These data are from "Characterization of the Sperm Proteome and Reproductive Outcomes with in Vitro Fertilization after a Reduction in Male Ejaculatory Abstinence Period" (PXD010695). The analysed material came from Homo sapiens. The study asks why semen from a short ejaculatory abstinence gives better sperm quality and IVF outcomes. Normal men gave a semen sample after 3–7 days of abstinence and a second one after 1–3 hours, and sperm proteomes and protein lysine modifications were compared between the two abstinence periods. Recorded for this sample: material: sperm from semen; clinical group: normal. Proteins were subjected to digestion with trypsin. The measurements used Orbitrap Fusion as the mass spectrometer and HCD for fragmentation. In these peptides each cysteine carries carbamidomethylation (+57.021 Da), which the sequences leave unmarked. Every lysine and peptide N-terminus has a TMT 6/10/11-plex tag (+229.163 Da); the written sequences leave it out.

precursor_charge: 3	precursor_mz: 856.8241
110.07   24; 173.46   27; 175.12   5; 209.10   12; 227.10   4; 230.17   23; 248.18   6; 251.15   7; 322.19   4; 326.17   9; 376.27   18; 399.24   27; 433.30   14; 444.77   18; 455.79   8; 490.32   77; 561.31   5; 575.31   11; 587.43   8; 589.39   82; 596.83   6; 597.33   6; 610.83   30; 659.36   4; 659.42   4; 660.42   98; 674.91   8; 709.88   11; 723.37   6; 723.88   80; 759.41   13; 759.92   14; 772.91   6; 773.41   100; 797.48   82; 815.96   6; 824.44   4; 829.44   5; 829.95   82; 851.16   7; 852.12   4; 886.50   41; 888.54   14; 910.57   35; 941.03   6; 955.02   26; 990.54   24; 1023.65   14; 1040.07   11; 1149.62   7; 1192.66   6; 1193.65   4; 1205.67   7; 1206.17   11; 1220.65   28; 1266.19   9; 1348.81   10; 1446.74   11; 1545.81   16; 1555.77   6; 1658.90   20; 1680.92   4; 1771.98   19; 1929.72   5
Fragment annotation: y(1) +K (376.27) | y(2) +G (433.30) | y(3) +G (490.32) | y(4) +V (589.39) | y(5) +A (660.42) | y(6) +H (797.48) | y(6)²⁺ (399.24) | y(7) +L (910.57) | y(7)²⁺ (455.79) | y(8) +I (1023.65) | y(11) +PEV (1348.81) | y(11)²⁺ (674.91) | y(14) +TCA (1680.92) | b(1) +K (587.43) | b(3) +WD (888.54) | b(3)²⁺ (444.77) | b(5) +TC (1149.62) | b(5)²⁺ (575.31) | b(6) +A (1220.65) | b(6)²⁺ (610.83) | b(7)²⁺ +P (659.36) | b(8) +E (1446.74) | b(8)²⁺ (723.88) | b(9) +V (1545.81) | b(9)²⁺ (773.41) | b(10) +I (1658.90) | b(10)²⁺ (829.95) | b(11) +L (1771.98) | b(11)²⁺ (886.50) | b(12)²⁺ +H (955.02) | b(13)²⁺ +A (990.54) | b(14)²⁺ +V (1040.07) | a(6) (1192.66) | parent-NH3³⁺ (851.16) | internal HA (209.10) | internal PE (227.10) | internal LH (251.15) | internal LHA (322.19) | internal PEV (326.17) | H immonium (110.07) | tag ion (230.17)
Interpretation: KWDTCAPEVILHAVGGK, 99%
Mods: only the fixed ones
Molecular formula: C108[13C]12H193N26[15N]3O30S
Calculated mass: 2567.4502 Da
Mass error: +0.1 ppm
Explained intensity: 87%
Bond coverage: 14 of 16
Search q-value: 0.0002
From protein: 3'(2'),5'-bisphosphate nucleotidase 1 (BPNT1, O95861)
Order not fixed by the main ion series: W2-D3, T4-C5